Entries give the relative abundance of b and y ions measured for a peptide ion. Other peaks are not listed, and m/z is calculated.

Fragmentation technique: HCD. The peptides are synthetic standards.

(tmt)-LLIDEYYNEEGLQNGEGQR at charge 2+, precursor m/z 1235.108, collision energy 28
175.119:13 "y1"
343.254:29 "b1"
360.199:31 "y3"
456.338:43 "b2"
546.263:18 "y5"
569.422:36 "b3"
660.306:12 "y6"
684.449:100 "b4"
788.365:14 "y7"
813.492:35 "b5"
958.470:29 "y9"
976.555:24 "b6"
1087.513:15 "y10"
1139.619:15 "b7"
1216.555:12 "y11"
1253.661:14 "b8"
1382.704:14 "b9"
1493.661:17 "y13"
1511.747:23 "b10"
1681.852:11 "b12"
1785.767:12 "y15"

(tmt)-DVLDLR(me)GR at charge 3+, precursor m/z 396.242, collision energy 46
175.119:27 "y1"
201.632:3 "y3++"
232.140:38 "y2"
258.174:56 "y4++"
345.197:100 "b1"
372.230:3 "y6++"
421.764:1 "y7++"
444.266:24 "b2"
557.350:4 "b3"
672.377:5 "b4"

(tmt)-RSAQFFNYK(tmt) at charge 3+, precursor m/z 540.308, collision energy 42
193.639:9 "b1++"
237.155:9 "b2++"
272.674:8 "b3++"
336.703:57 "b4++"
376.276:100 "y1"
386.271:14 "b1"
410.237:36 "b5++"
483.772:16 "b6++"
539.339:61 "y2"
540.793:32 "b7++"
544.340:25 "b3"
653.382:66 "y3"
672.399:36 "b4"
800.450:23 "y4"
819.467:17 "b5"
947.519:6 "y5"
966.536:7 "b6"
1080.579:8 "b7"

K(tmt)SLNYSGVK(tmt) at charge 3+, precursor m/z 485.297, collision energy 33
238.176:1 "y2++"
336.716:5 "b4++"
376.276:87 "y1"
418.247:11 "b5++"
445.297:31 "b2"
461.763:2 "b6++"
475.344:26 "y2"
532.366:100 "y3"
558.381:30 "b3"
619.398:81 "y4"
672.424:64 "b4"
782.461:15 "y5"
835.488:5 "b5"
896.504:3 "y6"
979.541:3 "b7"

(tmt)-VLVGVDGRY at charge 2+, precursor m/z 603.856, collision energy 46
182.081:16 "y1"
329.239:100 "b1"
395.204:93 "y3"
442.323:86 "b2"
510.231:6 "y4"
541.391:35 "b3"
598.413:63 "b4"
666.321:7 "y6"
697.481:6 "b5"
765.389:9 "y7"
812.508:17 "b6"
869.529:4 "b7"
878.473:12 "y8"

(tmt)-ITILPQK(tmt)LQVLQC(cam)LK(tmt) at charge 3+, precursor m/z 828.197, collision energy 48
343.254:75 "b1"
376.276:40 "y1"
444.302:100 "b2"
489.360:12 "y2"
557.386:49 "b3"
626.923:8 "b7++"
649.390:14 "y3"
670.470:30 "b4"
683.465:4 "b8++"
747.495:5 "b9++"
777.449:7 "y4"
890.533:7 "y5"
895.581:6 "b6"
989.602:3 "y6"
1117.660:1 "y7"